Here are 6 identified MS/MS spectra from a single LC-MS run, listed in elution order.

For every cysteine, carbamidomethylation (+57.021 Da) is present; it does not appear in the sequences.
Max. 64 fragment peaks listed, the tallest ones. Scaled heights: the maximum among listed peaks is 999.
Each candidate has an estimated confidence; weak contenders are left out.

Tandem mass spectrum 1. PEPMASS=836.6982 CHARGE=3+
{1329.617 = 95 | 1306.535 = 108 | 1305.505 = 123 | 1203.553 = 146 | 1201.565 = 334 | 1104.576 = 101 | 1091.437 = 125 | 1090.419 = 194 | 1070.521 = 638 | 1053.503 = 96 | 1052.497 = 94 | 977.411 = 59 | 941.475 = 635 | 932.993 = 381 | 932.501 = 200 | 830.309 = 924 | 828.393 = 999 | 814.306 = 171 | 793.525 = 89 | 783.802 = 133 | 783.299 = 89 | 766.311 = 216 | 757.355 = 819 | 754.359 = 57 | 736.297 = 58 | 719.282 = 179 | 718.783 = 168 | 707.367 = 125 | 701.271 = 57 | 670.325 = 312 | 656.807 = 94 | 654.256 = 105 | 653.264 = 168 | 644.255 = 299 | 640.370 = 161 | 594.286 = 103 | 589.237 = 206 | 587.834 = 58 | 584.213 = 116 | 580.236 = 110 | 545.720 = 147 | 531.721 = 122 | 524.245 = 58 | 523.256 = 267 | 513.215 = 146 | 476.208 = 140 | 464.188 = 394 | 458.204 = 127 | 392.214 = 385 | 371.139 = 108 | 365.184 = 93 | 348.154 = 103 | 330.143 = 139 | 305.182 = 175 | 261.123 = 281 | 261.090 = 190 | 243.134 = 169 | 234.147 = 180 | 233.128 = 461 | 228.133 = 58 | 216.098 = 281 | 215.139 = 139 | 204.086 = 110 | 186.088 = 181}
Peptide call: VM(+15.99)HEMGEPYSQMELASFMSASK with an M+2 precursor - probable; alternatively VMHEM(+15.99)GEPYSQMELASFMSASK with an M+2 precursor - outside chance
Calculated mass: 2505.0684 Da
Bond coverage: 17 of 21
Observed mass: 2507.073 Da (M+2 peak)
Order not shown by the fragments: V1-E4, S21-K22
Matched peaks (first sequence): {"y2": 234.147, "y3": 305.182, "y4": 392.214, "y5": 523.256, "y6": 670.325, "y7": 757.355, "y8": 828.393, "y9": 941.475, "y10": 1070.521, "y11": 1201.565, "y12": 1329.617, "b4": 513.215, "b5": 644.255, "b6": 701.271, "b7": 830.309, "b8^2": 464.188, "b9": 1090.419, "b9^2": 545.720, "b10^2": 589.237, "b11": 1305.505, "b11^2": 653.264, "b12^2": 718.783, "b13^2": 783.299, "y10-H2O": 1052.497, "y10-NH3": 1053.503, "y12-NH3^2": 656.807, "b10-H2O^2": 580.236, "EL-CO internal": 215.139, "SQ internal": 216.098, "PY-CO internal": 233.128, "EL internal": 243.134, "EM internal": 261.090, "PY internal": 261.123, "PYS-H2O internal": 330.143, "PYS internal": 348.154, "PYSQME internal": 736.297, "b12^2 13C": 719.282, "b13^2 13C": 783.802}

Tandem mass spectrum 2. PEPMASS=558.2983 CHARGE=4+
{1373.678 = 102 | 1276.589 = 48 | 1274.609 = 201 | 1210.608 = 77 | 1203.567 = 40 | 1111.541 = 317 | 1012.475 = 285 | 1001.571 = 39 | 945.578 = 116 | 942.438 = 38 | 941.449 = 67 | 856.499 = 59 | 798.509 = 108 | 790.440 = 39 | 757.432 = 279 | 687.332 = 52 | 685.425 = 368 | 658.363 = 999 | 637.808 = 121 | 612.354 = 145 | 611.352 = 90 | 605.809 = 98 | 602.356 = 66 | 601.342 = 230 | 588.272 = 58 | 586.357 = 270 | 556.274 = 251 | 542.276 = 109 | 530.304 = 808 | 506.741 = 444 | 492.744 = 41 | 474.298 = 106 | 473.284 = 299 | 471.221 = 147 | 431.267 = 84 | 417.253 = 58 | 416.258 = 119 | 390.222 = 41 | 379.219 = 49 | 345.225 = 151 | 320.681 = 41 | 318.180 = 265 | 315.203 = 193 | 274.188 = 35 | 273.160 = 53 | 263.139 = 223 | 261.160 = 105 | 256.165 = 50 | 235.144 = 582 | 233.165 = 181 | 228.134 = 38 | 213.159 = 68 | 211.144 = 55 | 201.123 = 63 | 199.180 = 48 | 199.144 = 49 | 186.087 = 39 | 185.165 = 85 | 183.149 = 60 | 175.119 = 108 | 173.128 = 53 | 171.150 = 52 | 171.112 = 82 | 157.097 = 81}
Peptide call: VYPIVDHTYDAVVVGAGGAGLR with an M+1 precursor - secure
Calculated mass: 2228.1590 Da
Bond coverage: 11 of 21
Observed mass: 2229.164 Da (M+1 peak)
Order not shown by the fragments: V1-Y2, P3-D10, G20-L21
Matched peaks: {"y1": 175.119, "y3": 345.225, "y4": 416.258, "y6": 530.304, "y7": 601.342, "y8": 658.363, "y9": 757.432, "y9^2": 379.219, "y10": 856.499, "b2": 263.139, "b10": 1203.567, "b11": 1274.609, "b11^2": 637.808, "b12": 1373.678, "a2": 235.144, "VG internal": 157.097, "AV internal": 171.112, "VV-CO internal": 171.150, "PI-CO internal": 183.149, "IV-CO internal": 185.165, "GAG internal": 186.087, "VV internal": 199.144, "PI internal": 211.144, "IV internal": 213.159, "VGA internal": 228.134, "VVG internal": 256.165}

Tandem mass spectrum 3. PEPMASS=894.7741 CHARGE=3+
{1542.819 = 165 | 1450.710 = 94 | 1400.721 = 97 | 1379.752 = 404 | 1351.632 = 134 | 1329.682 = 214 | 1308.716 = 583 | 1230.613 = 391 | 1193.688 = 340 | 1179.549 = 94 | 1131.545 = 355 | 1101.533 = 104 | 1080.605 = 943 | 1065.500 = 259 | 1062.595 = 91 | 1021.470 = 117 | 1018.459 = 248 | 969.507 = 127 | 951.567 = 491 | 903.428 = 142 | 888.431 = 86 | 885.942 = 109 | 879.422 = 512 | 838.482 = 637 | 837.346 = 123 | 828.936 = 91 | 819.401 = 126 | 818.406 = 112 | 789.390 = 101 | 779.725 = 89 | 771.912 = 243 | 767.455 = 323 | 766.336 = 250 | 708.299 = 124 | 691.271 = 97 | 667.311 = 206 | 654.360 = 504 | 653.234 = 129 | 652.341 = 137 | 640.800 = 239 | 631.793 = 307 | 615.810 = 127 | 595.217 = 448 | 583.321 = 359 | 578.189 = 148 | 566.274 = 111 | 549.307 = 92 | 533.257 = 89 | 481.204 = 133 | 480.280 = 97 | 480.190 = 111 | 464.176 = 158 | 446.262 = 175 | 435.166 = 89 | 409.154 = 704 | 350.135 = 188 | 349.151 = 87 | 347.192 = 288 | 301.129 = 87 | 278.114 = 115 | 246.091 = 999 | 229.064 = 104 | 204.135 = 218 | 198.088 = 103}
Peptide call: DVEHGDILWNTAVVIDNHGDYLGK with an M+2 precursor - secure
Calculated mass: 2679.2929 Da
Bond coverage: 15 of 23
Observed mass: 2681.300 Da (M+2 peak)
Order not shown by the fragments: D1-E3, G5-I7, H18-D20, Y21-L22, G23-K24
Matched peaks: {"y2": 204.135, "y4": 480.280, "y7": 789.390, "y8": 903.428, "y9": 1018.459, "y10": 1131.545, "y10^2": 566.274, "y11": 1230.613, "y11^2": 615.810, "y12": 1329.682, "y13": 1400.721, "y21^3": 779.725, "b4": 481.204, "b7": 766.336, "b8": 879.422, "b9": 1065.500, "b9^2": 533.257, "b10": 1179.549, "b11^2": 640.800, "b12": 1351.632, "b13": 1450.710, "b11-H2O^2": 631.793, "b12-H2O^2": 667.311, "precursor-NH3^3": 888.431}

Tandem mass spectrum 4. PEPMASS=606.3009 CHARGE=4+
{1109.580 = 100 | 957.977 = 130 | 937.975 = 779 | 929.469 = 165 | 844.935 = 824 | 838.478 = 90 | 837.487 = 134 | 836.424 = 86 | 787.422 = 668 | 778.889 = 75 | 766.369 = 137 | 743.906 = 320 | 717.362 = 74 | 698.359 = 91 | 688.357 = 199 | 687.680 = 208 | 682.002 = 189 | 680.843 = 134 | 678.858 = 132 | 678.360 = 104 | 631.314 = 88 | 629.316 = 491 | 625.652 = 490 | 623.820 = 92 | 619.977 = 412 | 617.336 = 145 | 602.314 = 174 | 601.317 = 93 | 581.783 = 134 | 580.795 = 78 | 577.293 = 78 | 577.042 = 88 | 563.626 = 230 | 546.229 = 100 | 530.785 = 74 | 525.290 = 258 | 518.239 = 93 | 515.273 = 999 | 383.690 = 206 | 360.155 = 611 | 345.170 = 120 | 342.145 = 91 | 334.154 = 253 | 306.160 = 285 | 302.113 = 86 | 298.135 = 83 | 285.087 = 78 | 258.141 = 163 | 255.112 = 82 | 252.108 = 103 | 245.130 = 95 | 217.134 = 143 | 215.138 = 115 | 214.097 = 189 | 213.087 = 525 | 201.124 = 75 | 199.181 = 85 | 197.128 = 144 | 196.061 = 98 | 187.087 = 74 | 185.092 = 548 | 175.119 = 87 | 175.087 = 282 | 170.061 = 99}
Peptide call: DPFWWDSPLRPASVHNPWGR with an M+2 precursor - secure
Calculated mass: 2419.1610 Da
Bond coverage: 11 of 19
Observed mass: 2421.174 Da (M+2 peak)
Order not shown by the fragments: P8-V14, P17-G19
Matched peaks: {"y1": 175.119, "y4": 515.273, "y4^2": 258.141, "y5": 629.316, "y6": 766.369, "y6^2": 383.690, "y13^2": 743.906, "y14^2": 787.422, "y15^2": 844.935, "y15^3": 563.626, "y16^2": 937.975, "y16^3": 625.652, "y17^3": 687.680, "y19^4": 577.042, "b2": 213.087, "b3": 360.155, "y15-NH3^2": 836.424, "y16-NH3^2": 929.469, "b3-H2O": 342.145, "a2": 185.092, "PF-CO internal": 217.134, "PF internal": 245.130, "HN internal": 252.108, "WD internal": 302.113, "FW-CO internal": 306.160, "FW internal": 334.154, "y19^4 13C": 577.293}

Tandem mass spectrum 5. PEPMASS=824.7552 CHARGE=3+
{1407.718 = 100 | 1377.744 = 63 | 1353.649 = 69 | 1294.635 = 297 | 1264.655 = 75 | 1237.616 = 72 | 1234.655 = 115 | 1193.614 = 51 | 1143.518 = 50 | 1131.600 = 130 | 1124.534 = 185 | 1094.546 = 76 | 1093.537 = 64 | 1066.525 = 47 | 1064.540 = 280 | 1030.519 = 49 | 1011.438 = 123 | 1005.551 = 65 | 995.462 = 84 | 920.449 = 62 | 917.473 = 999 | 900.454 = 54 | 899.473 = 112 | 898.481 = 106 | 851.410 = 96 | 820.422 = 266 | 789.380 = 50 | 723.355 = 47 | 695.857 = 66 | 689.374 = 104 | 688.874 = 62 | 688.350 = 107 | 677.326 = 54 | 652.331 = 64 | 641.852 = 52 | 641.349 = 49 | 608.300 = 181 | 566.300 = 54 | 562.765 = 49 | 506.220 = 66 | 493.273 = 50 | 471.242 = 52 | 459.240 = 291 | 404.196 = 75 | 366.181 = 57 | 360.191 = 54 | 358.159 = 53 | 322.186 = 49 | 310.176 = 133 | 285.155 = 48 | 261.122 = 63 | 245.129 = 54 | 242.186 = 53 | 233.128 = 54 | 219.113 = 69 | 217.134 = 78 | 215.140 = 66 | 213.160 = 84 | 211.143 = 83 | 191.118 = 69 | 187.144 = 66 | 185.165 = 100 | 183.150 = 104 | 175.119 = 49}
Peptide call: KTDETLYCLLGIFPPANIDYK with an M+1 precursor - secure
Calculated mass: 2470.2454 Da
Bond coverage: 11 of 20
Observed mass: 2471.244 Da (M+1 peak)
Order not shown by the fragments: K1-L6, P15-A16, N17-D19, Y20-K21
Matched peaks: {"y2": 310.176, "y5": 652.331, "y7": 820.422, "y8": 917.473, "y8^2": 459.240, "y9": 1064.540, "y11": 1234.655, "b6": 688.350, "b7": 851.410, "b8": 1011.438, "b8^2": 506.220, "b9": 1124.534, "b9^2": 562.765, "b10": 1237.616, "b11": 1294.635, "b12": 1407.718, "y8-H2O": 899.473, "y8-NH3": 900.454, "b12-NH3^2": 695.857, "TL-CO internal": 187.144, "TL internal": 215.140, "FP-CO internal": 217.134, "FP internal": 245.129, "PPANI internal": 493.273, "PPANID internal": 608.300}

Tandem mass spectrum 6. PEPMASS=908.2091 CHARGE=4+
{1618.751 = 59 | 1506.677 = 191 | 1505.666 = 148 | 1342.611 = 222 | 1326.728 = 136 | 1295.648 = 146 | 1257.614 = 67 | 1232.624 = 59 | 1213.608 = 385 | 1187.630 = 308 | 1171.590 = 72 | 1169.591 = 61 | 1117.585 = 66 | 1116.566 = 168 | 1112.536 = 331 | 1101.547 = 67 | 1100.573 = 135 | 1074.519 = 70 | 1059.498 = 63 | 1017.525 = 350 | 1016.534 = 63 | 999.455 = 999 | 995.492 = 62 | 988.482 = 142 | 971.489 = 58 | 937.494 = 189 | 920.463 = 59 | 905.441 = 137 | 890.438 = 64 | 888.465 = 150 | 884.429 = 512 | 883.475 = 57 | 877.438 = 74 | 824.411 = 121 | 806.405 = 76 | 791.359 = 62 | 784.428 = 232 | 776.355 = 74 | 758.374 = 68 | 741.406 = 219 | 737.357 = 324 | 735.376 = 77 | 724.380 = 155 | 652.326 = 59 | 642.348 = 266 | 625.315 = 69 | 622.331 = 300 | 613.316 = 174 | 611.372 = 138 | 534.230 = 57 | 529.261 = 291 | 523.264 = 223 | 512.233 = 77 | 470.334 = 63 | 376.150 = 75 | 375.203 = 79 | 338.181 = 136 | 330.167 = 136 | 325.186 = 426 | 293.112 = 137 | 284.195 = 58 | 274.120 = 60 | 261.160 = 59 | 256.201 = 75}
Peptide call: ILVDGLYNEVAPLNPTETALYETIDFDVNAYR with an M+1 precursor - probable
Calculated mass: 3627.7985 Da
Bond coverage: 16 of 31
Observed mass: 3628.807 Da (M+1 peak)
Order not shown by the fragments: I1-L6, Y7-N8, V10-A11, P12-N14, P15-A19, N29-A30, Y31-R32
Matched peaks: {"y2": 338.181, "y4": 523.264, "y5": 622.331, "y6": 737.357, "y7": 884.429, "y8": 999.455, "y9": 1112.536, "y10": 1213.608, "y11": 1342.611, "y12": 1505.666, "y13": 1618.751, "y18^2": 1059.498, "b6": 611.372, "b8": 888.465, "b9": 1017.525, "b11": 1187.630, "YE internal": 293.112, "PLN internal": 325.186, "TID internal": 330.167, "PTETAL internal": 613.316, "PLNPTE internal": 652.326, "y12 13C": 1506.677}

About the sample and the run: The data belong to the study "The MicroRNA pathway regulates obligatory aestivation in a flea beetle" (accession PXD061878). The material is from Psylliodes chrysocephalus. Recorded for this sample: material: whole body, adult females (pool of 4). Enzyme used for proteolysis: trypsin. The mass spectrometer used was Q Exactive, with HCD as the fragmentation method.